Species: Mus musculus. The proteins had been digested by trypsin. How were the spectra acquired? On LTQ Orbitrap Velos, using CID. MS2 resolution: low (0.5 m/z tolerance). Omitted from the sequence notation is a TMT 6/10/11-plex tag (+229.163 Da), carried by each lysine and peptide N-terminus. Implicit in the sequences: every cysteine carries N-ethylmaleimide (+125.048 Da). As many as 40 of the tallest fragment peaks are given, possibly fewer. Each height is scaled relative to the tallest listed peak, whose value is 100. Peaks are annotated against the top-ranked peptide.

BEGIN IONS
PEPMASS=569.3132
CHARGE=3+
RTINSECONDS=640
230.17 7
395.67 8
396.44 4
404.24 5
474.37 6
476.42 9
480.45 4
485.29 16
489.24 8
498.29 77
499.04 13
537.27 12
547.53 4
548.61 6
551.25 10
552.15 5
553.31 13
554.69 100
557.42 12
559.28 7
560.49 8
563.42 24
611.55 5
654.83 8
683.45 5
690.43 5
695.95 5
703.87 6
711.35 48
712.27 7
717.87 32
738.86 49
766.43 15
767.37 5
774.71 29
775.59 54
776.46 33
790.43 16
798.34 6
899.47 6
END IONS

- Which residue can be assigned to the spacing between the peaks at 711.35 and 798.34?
  The gap comes to 86.99. The residue that fits is serine (S), residue mass 87.03.

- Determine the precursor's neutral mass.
  Take the m/z, subtract 1.00728, multiply what remains by 3, and you get 1704.918 Da.

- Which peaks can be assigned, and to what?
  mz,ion
404.24,y7^2
498.29,y9^2
611.55,y11^2
654.83,y12^2
690.43,y13^2
485.29,b3
711.35,b5
798.34,b6
899.47,b7
717.87,b12^2
766.43,b13^2
537.27,y5-17
790.43,y7-17
712.27,b5+i

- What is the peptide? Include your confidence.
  {"PASPESTPRPGQPR": "secure"}

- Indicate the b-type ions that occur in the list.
  b3, b5, b6, b7, b12 and b13.

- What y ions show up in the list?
  y7, y9, y11, y12 and y13.

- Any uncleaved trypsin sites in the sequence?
  Zero.

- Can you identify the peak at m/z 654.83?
  Assignment for m/z 654.83: y12^2, i.e. the last 12 residues (SPESTPRPGQPR), charge 2+.